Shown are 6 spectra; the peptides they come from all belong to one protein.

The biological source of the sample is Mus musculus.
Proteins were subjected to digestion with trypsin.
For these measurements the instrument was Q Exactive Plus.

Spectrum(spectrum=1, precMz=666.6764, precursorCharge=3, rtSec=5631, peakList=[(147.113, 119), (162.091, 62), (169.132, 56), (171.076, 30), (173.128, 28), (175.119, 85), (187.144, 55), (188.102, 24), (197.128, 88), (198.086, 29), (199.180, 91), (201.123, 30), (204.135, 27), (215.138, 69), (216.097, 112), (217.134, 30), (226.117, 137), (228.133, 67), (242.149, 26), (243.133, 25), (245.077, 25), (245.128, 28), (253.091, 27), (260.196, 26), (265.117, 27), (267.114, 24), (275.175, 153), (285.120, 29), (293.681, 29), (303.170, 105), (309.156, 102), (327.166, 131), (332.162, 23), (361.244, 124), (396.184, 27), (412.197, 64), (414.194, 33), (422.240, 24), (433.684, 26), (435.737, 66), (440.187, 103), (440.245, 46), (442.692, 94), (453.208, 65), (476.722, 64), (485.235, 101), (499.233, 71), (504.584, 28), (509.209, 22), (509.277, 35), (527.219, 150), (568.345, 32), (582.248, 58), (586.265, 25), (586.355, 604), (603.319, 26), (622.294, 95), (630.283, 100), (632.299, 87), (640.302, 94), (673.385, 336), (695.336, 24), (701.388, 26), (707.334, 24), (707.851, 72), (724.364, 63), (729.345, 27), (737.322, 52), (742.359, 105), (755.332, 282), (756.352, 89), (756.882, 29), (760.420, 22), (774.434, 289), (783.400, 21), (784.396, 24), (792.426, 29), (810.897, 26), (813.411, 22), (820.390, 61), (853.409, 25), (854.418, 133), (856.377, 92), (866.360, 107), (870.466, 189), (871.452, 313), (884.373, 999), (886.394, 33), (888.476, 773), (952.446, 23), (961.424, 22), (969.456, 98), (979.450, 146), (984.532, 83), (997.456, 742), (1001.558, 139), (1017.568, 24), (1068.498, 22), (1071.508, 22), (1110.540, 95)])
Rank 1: SSQHSLDELINTSPQTIK
Estimated probability: 99%
Other possibilities: -
Interpreted peaks:
mz,ion
147.11,y1
173.13,SL-CO internal
187.14,TI-CO internal
188.10,SQ-CO internal
197.13,TI-H2O internal
198.09,SQ-H2O internal
201.12,SL internal
215.14,TI internal
216.10,SQ internal
226.12,PQ internal
228.13,IN internal
243.13,EL internal
245.08,DE internal
260.20,y2
285.12,b3-H2O
293.68,y5++
309.16,PQT-H2O internal
327.17,PQT internal
361.24,y3
433.68,b8-H2O++
435.74,y8-H2O++
440.19,b4
442.69,b8++
453.21,HSLD internal
499.23,b9++
509.21,b5-H2O
527.22,b5
568.35,y5-H2O
586.36,y5
622.29,b6-H2O
640.30,b6
673.39,y6
737.32,b7-H2O
755.33,b7
774.43,y7
856.38,a8
866.36,b8-H2O
870.47,y8-H2O
871.45,y8-NH3
884.37,b8
888.48,y8
969.46,a9
979.45,b9-H2O
984.53,y9-NH3
997.46,b9
1001.56,y9
1110.54,b10

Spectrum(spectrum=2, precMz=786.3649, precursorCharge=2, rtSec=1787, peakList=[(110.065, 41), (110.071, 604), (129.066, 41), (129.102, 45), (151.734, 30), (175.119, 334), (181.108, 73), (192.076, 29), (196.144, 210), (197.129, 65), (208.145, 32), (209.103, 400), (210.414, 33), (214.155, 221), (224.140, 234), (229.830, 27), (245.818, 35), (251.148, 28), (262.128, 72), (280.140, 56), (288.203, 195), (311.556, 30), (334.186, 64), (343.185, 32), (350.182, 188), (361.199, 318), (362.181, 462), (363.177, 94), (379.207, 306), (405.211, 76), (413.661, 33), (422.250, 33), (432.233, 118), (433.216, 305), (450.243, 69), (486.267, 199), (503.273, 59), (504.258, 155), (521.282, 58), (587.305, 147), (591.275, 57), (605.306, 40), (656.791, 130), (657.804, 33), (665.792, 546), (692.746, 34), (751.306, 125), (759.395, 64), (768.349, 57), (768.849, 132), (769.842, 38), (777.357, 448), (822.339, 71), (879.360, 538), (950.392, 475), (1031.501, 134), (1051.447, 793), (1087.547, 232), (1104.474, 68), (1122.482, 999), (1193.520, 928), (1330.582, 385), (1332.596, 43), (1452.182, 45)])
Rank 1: QIHAATAGAC[+57.0215]GETER
Estimated probability: 99%
Other possibilities: -
Interpreted peaks:
mz,ion
110.07,H immonium
129.07,AG internal
175.12,y1
181.11,HA-CO internal
209.10,HA internal
214.16,a2
224.14,b2-H2O
251.15,IH internal
280.14,HAA internal
361.20,b3-H2O
362.18,b3-NH3
379.21,b3
405.21,y3
422.25,a4
432.23,b4-H2O
433.22,b4-NH3
450.24,b4
503.27,b5-H2O
504.26,b5-NH3
521.28,b5
591.28,y5
605.31,b6-NH3
656.79,y13-H2O++
665.79,y13++
751.31,y6
777.36,p-H2O++
822.34,y7
879.36,y8
950.39,y9
1051.45,y10
1104.47,y11-H2O
1122.48,y11
1193.52,y12
1330.58,y13

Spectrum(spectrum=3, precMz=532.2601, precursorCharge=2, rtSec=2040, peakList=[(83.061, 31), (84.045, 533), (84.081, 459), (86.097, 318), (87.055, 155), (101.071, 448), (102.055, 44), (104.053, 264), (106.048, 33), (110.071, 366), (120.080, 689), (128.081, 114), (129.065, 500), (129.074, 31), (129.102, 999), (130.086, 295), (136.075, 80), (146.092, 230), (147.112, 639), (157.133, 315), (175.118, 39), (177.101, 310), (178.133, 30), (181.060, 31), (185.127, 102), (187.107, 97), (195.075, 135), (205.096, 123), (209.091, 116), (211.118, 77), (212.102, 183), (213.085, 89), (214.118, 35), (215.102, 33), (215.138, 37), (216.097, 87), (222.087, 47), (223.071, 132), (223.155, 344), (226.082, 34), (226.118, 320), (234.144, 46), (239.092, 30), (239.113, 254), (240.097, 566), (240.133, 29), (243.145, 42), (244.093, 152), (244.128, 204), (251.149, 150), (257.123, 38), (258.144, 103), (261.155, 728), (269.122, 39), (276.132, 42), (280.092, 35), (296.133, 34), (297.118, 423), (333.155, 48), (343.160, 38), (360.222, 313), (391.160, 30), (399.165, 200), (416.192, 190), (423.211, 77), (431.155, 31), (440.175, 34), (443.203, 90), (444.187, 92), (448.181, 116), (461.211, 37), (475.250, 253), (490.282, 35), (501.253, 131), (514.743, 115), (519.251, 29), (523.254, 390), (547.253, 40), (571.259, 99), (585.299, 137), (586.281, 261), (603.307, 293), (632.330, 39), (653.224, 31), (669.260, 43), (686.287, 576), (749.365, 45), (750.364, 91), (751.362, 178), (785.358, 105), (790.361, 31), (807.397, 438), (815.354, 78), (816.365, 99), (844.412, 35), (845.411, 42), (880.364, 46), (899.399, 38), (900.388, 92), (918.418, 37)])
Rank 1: QQGFQDVNK
Estimated probability: 99%
Other possibilities: -
Interpreted peaks:
mz,ion
84.05,Q-NH3 immonium
84.08,K-NH3 immonium
87.06,N immonium
101.07,a1
120.08,F immonium
129.10,y1-H2O
130.09,y1-NH3
147.11,y1
177.10,GF-CO internal
187.11,DV-CO internal
205.10,GF internal
214.12,VN internal
215.10,DV internal
216.10,QD-CO internal
239.11,b2-H2O
240.10,b2-NH3
243.15,y2-H2O
244.09,QD internal
244.13,y2-NH3
257.12,b2
261.16,y2
276.13,FQ internal
296.13,b3-H2O
297.12,b3-NH3
333.16,QGF internal
343.16,QDV internal
360.22,y3
391.16,FQD internal
443.20,b4-H2O
444.19,b4-NH3
448.18,GFQD internal
461.21,b4
475.25,y4
523.25,p-H2O++
571.26,b5-H2O
585.30,y5-H2O
586.28,y5-NH3
603.31,y5
686.29,b6-H2O
785.36,b7-H2O
807.40,y7
899.40,b8-H2O
900.39,b8-NH3

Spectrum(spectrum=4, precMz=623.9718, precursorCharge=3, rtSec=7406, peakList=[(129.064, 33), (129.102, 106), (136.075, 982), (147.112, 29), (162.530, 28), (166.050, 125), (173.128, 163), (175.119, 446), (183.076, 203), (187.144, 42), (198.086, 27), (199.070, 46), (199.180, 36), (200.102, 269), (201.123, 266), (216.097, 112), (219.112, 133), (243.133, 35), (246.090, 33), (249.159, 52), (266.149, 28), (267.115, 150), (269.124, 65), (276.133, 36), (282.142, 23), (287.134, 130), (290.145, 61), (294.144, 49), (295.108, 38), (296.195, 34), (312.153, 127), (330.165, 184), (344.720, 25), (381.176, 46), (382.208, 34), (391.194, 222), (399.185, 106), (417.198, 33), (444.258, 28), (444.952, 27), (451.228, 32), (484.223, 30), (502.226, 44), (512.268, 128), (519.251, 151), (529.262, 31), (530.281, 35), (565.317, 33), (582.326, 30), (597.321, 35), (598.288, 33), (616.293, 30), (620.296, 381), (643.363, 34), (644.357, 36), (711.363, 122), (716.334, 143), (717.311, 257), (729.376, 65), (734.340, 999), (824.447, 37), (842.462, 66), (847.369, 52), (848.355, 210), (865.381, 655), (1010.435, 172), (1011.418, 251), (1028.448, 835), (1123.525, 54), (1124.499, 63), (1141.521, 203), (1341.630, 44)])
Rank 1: AQSLESLIYMNTQTDR
Estimated probability: 99%
Other possibilities: -
Interpreted peaks:
mz,ion
136.08,Y immonium
173.13,SL-CO internal
175.12,y1
183.08,b2-NH3
198.09,QS-H2O internal
200.10,b2
201.12,SL internal
216.10,QS internal
243.13,LE internal
246.09,MN internal
267.12,YM-CO internal
269.12,b3-H2O
287.13,b3
290.15,y2
295.11,YM internal
312.15,SLE-H2O internal
330.17,SLE internal
382.21,b4-H2O
391.19,y3
417.20,SLES internal
502.23,y4-NH3
519.25,y4
529.26,b5
598.29,b6-H2O
616.29,b6
620.30,y5
711.36,b7-H2O
716.33,y6-H2O
717.31,y6-NH3
729.38,b7
734.34,y6
824.45,b8-H2O
842.46,b8
847.37,y7-H2O
848.36,y7-NH3
865.38,y7
1010.44,y8-H2O
1011.42,y8-NH3
1028.45,y8
1123.53,y9-H2O
1124.50,y9-NH3
1141.52,y9
1341.63,y11

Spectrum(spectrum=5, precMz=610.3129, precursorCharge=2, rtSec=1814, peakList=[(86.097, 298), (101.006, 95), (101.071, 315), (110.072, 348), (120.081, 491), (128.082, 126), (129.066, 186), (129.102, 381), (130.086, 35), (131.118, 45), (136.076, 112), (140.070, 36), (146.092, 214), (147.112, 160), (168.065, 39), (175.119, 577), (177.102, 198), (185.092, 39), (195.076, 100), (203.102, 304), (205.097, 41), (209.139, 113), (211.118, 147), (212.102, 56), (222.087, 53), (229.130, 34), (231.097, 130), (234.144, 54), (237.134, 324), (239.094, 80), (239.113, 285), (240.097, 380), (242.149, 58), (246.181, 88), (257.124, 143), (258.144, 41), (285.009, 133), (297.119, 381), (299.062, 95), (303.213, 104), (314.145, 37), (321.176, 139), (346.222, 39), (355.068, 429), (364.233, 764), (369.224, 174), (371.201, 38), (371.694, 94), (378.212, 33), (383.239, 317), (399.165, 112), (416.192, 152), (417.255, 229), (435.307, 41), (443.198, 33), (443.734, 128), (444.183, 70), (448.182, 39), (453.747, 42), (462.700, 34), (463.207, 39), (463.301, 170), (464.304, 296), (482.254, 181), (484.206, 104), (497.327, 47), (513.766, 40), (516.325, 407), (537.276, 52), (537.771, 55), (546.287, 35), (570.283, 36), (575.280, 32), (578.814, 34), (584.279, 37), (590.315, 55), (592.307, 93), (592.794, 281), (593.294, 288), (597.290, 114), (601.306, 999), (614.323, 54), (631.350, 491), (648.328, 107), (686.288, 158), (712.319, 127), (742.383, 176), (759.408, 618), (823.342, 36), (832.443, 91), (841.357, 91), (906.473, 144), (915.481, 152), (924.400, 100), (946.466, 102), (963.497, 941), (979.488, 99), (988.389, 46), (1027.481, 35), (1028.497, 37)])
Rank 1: QQGFQDVNKR
Estimated probability: 99%
Other possibilities: -
Interpreted peaks:
mz,ion
101.07,a1
120.08,F immonium
175.12,y1
177.10,GF-CO internal
205.10,GF internal
229.13,a2
239.11,b2-H2O
240.10,b2-NH3
257.12,b2
297.12,b3-NH3
303.21,y2
314.15,b3
371.20,y6-H2O++
371.69,y6-NH3++
417.26,y3
443.20,b4-H2O
444.18,b4-NH3
448.18,GFQD internal
482.25,y8++
516.33,y4
537.28,y9-H2O++
537.77,y9-NH3++
546.29,y9++
601.31,p-H2O++
614.32,y5-NH3
631.35,y5
686.29,b6-H2O
742.38,y6-NH3
759.41,y6
906.47,y7
946.47,y8-NH3
963.50,y8

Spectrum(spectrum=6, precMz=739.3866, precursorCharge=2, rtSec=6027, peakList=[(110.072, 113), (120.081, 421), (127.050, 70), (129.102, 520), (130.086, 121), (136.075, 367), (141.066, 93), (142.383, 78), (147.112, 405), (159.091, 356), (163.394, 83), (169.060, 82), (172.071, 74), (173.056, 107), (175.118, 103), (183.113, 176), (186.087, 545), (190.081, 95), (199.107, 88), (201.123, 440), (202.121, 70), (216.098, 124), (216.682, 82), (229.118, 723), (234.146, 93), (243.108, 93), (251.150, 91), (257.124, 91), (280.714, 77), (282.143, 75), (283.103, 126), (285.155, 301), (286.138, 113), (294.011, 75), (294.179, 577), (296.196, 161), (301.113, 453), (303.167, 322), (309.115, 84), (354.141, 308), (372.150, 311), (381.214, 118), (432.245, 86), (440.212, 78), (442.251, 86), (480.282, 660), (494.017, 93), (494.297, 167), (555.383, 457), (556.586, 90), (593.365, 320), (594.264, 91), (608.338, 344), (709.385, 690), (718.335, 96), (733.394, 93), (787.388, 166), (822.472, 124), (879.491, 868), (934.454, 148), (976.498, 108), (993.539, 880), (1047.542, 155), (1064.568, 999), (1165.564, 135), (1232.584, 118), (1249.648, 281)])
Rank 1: IDGQANGLTNSLFK
Estimated probability: 99%
Other possibilities: -
Interpreted peaks:
mz,ion
120.08,F immonium
129.10,y1-H2O
130.09,y1-NH3
147.11,y1
172.07,NG internal
173.06,DG internal
186.09,GQ internal
201.12,a2
216.10,TN internal
229.12,b2
243.11,ANG internal
257.12,GQA internal
285.16,NGL internal
286.14,b3
294.18,y2
301.11,DGQ internal
372.15,DGQA internal
494.30,y4
608.34,y5
709.39,y6
822.47,y7
879.49,y8
976.50,y9-NH3
993.54,y9
1047.54,y10-NH3
1064.57,y10
1249.65,y12

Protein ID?
Sciellin (Scel, Q9EQG3).

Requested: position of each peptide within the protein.
QQGFQDVNK (26-34), QQGFQDVNKR (26-35), QIHAATAGACGETER (185-199), AQSLESLIYMNTQTDR (262-277), SSQHSLDELINTSPQTIK (397-414), IDGQANGLTNSLFK (498-511).

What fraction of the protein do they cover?
Coverage by residue: 73 of 652 (11%).